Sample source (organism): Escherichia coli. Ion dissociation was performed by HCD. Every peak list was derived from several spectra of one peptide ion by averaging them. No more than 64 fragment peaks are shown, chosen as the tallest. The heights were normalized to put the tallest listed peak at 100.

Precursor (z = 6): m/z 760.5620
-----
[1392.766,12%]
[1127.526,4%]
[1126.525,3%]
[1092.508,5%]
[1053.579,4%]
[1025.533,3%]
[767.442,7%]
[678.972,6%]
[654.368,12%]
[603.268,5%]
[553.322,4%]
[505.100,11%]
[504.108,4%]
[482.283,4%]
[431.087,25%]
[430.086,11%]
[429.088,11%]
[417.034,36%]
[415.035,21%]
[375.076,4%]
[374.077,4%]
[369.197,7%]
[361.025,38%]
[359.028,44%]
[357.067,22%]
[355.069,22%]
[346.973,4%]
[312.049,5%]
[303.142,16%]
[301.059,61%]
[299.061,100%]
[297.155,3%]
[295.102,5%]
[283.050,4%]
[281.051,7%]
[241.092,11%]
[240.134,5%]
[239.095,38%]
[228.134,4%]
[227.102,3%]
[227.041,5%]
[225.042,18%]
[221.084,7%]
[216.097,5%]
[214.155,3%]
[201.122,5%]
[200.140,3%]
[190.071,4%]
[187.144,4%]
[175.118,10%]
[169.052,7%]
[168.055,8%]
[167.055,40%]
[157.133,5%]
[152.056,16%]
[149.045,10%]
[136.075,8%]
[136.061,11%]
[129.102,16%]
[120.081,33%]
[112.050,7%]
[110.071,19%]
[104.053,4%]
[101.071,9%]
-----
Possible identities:
#1 MDGN(deam)KQEAALGAGAAHSEALN(deam)FIVNTILAQKPELSAQLTAIGHR	very low
#2 MDGN(deam)KQEAALGAGAAHSEALNFIVN(deam)TILAQKPELSAQLTAIGHR	very low
#3 MDGNKQEAALGAGAAHSEALN(deam)FIVN(deam)TILAQKPELSAQLTAIGHR	very low
Assigned peaks, assuming the first:
101.071	Q immonium
104.053	M immonium
110.071	H immonium
120.081	F immonium
175.118	y1
369.197	y3
482.283	y4
553.322	y5
654.368	y6
767.442	y7
1053.579	y10
1392.766	y13